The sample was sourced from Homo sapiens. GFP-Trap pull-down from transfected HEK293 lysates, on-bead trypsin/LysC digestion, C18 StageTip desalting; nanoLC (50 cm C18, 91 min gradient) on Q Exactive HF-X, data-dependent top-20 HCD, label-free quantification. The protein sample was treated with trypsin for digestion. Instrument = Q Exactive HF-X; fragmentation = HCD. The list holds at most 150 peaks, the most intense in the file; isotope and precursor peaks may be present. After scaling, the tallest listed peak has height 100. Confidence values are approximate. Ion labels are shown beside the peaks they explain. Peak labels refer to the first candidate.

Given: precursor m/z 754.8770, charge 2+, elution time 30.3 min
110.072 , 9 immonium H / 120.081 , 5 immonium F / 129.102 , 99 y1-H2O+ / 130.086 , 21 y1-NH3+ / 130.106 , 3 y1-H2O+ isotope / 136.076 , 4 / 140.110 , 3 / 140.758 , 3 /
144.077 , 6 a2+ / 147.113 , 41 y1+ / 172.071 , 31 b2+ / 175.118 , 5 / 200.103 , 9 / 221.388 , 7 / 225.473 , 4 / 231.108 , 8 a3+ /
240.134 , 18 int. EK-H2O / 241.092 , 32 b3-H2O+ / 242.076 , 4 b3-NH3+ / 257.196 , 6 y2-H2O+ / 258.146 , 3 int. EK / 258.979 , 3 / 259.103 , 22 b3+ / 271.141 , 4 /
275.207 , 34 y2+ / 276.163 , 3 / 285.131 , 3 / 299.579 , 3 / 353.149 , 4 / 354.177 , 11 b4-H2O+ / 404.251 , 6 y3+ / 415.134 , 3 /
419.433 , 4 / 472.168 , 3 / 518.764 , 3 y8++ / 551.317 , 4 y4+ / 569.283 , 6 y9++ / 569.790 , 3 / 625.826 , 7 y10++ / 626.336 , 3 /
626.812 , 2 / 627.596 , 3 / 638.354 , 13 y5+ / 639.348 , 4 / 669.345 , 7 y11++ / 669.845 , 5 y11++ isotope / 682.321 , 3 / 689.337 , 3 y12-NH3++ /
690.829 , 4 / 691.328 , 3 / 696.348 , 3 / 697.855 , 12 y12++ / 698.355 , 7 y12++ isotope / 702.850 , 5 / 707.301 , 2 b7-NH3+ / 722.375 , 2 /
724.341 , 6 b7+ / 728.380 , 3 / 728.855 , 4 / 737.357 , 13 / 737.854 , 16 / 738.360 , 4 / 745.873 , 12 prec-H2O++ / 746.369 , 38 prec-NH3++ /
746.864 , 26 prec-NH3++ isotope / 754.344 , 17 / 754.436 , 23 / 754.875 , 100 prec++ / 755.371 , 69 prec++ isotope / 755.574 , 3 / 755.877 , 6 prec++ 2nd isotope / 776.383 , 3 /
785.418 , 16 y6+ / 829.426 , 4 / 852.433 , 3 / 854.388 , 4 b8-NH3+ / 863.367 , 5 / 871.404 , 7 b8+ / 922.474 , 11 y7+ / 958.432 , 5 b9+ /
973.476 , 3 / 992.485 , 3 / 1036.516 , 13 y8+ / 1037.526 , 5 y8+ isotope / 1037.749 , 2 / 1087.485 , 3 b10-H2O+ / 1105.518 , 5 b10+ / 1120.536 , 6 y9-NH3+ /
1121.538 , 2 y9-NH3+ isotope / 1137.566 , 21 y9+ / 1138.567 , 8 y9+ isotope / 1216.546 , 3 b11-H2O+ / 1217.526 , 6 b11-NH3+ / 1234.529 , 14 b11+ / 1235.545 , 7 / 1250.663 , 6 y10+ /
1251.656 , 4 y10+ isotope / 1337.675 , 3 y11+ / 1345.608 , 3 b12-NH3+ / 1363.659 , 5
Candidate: NGSLTNHFSFEKK (prob. 99%)
PTMs: none; Elemental formula: C67H101N19O21; Precursor mass error: -1.7 ppm; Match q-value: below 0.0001; Order not shown by the fragments: none